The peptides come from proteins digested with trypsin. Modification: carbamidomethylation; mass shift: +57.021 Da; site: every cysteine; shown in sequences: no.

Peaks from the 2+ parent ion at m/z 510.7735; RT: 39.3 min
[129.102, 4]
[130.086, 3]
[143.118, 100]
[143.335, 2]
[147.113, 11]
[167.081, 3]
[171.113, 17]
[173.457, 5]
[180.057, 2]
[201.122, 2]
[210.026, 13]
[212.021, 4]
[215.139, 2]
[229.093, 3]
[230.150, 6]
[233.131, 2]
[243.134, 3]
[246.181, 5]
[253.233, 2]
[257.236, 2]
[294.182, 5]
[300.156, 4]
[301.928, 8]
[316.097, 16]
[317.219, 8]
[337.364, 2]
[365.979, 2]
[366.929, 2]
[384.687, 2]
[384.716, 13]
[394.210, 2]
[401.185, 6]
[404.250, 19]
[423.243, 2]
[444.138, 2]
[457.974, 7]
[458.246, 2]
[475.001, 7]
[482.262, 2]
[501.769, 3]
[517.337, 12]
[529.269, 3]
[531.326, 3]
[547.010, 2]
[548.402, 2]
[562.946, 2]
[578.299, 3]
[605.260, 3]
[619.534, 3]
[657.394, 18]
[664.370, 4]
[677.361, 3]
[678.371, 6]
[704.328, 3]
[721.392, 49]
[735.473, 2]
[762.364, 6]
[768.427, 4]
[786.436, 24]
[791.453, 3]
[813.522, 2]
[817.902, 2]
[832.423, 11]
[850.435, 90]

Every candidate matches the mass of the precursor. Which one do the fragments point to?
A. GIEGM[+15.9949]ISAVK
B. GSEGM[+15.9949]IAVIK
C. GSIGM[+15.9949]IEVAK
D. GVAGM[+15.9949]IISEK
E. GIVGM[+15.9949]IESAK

It's A: GIEGM[+15.9949]ISAVK.

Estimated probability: 99%
Assignments: 129.102 = y1-H2O, 130.086 = y1-NH3, 143.118 = a2, 147.113 = y1, 171.113 = b2, 201.122 = int(IS), 215.139 = int(IE-CO), 243.134 = int(IE), 246.181 = y2, 300.156 = b3, 317.219 = y3, 404.250 = y4, 482.262 = y9(2+), 501.769 = precursor-H2O(2+), 517.337 = y5, 657.394 = y7-CH4SO, 664.370 = y6, 704.328 = b7, 721.392 = y7, 786.436 = y8-CH4SO, 832.423 = y8-H2O, 850.435 = y8